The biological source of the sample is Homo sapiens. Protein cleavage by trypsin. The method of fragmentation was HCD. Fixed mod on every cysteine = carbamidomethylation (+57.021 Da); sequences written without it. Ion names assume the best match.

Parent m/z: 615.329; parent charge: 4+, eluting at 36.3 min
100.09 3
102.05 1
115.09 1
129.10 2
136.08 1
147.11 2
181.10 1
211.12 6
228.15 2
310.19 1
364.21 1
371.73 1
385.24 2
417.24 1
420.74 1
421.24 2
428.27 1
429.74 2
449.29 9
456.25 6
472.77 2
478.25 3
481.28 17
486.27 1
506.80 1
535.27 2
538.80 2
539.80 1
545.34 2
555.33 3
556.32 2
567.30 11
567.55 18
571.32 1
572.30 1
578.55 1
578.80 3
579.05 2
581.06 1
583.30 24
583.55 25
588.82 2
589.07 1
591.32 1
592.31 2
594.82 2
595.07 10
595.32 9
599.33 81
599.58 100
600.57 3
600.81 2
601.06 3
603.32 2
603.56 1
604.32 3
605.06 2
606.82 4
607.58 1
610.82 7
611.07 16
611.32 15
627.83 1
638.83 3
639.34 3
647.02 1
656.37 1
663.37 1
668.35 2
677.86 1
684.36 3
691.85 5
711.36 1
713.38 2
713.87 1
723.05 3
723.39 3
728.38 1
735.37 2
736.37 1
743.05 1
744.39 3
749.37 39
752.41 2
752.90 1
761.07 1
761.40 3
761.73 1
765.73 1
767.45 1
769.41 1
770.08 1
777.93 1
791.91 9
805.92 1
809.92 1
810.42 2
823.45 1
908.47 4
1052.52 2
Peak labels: y1+ +K 147.11; y4+ +LRE 545.34; y7++ +IM[+15.9949]R 481.28; y8++ +D 538.80; y9++ +E 603.32; y10++ +A 638.83; y12++ +NL 752.41; y13++ +D 809.92; y14+++ +R 592.31; y16+++ +VE 668.35; y17+++ +E 711.36; y18+++ +V 744.39; b2+ +AR 228.15; b4+ +VE 456.25; b5+ +V 555.33; b6+ +E 684.36; b7++ +R 420.74; b8++ +D 478.25; b9++ +N 535.27; b12++ +LAE 691.85; b13++ +D 749.37; b14++ +I 805.92; b18+++ 728.38; y1-H2O+ 129.10; y7-CH4SO++ 449.29; y7-NH3++ 472.77; y8-CH4SO++ 506.80; y9-CH4SO++ 571.32; b2-NH3+ 211.12; b3-NH3+ 310.19; b7-NH3+ 823.45; b9-NH3+ 1052.52; b10-NH3++ 583.30; a6+ 656.37; prec-CH4SO++++ 599.33; prec-H2O++++ 610.82; prec-NH3++++ 611.07; immonium E 102.05; prec-CH4SO++++ isotope 599.58; prec-NH3++++ isotope 611.32; y10++ isotope 639.34; y13++ isotope 810.42
Best candidate: ARVEVERDNLAEDIM[+15.9949]RLREK
Est. probability: 0.99
Mods: oxidation on M15
Theoretical neutral mass: 2457.2758 Da
Cleavages seen: 16 of 19
Protein's organism: Homo sapiens
Observed mass: 2457.287 Da
Residues the ladder does not order: A1-R2, M15-R16, L17-R18